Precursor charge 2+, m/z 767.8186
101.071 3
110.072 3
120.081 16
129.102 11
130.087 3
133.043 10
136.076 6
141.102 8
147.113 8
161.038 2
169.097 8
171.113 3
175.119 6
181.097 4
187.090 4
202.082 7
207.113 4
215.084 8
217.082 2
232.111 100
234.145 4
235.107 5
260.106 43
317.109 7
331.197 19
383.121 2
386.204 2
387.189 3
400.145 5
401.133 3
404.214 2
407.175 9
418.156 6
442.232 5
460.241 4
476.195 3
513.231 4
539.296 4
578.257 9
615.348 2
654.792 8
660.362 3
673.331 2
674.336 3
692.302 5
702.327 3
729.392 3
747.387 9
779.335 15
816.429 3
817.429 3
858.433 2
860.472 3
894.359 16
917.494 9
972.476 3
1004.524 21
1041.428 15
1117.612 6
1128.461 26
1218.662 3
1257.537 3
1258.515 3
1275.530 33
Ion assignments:
imm. Q 101.071
imm. F 120.081
y1-H2O 129.102
y1-NH3 130.087
a1 133.043
y1 147.113
internal SN 202.082
internal FS-CO 207.113
a2 232.111
internal FS 235.107
b2 260.106
internal DSN 317.109
y3-H2O 386.204
y3-NH3 387.189
y3 404.214
b3 407.175
b4-H2O 476.195
y4 578.257
y5 692.302
y6 779.335
y7 894.359
y8 1041.428
y9 1128.461
y10 1275.530
Suggested sequence: C(cam)VFSFDSNC(pam)QEK (90%)
Formula: C64H95N17O23S2; Calculated monoisotopic mass: 1533.6228 Da; Error: -0.1 ppm; Matched intensity: 64%; Bond coverage: 9 of 11; Order not shown by the fragments: C1-V2, Q10-E11

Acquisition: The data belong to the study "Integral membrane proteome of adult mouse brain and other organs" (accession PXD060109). The specimen is from Mus musculus. Conditions of this sample: genotype: wild type; material: intestine; extract: integral membrane fraction (carbonate-extracted); time: adult. Digestion: trypsin.